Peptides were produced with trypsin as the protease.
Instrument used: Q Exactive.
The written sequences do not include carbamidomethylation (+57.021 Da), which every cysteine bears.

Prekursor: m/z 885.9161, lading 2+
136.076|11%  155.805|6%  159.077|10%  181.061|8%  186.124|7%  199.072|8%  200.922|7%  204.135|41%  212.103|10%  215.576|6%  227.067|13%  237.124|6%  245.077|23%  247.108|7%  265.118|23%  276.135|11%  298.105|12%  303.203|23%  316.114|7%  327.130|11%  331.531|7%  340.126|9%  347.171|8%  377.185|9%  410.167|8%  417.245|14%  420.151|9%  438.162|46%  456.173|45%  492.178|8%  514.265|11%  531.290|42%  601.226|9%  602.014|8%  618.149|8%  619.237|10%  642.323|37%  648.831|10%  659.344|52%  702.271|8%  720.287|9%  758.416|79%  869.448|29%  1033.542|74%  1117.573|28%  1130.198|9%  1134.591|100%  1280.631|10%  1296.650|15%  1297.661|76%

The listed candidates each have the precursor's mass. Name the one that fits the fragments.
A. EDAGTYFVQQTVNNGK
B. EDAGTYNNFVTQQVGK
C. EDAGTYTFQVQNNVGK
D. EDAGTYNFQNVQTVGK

EDAGTYTFQVQNNVGK, candidate C. A count of matched b and y ions gives 6 for A, 6 for B, 11 for C and 6 for D.

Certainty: 0.99
Labelled peaks: y10+ = 1134.59, y7+ = 758.42, y11+ = 1297.66, y9+ = 1033.54, y6+ = 659.34, b5-H2O+ = 456.17, y5+ = 531.29, y2+ = 204.14, y6-NH3+ = 642.32, y8-NH3+ = 869.45, y10-NH3+ = 1117.57, b2+ = 245.08, y3+ = 303.20, int(TY) = 265.12, y4+ = 417.25, b2-H2O+ = 227.07, b3-H2O+ = 298.11, y5-NH3+ = 514.27, imm Y = 136.08, int(FQ) = 276.14, b6-H2O+ = 619.24, y11-NH3+ = 1280.63, int(GT) = 159.08, b7-H2O+ = 720.29, int(TFQ) = 377.19, y2-H2O+ = 186.12, b3+ = 316.11, int(TY-H2O) = 247.11, int(TY-CO) = 237.12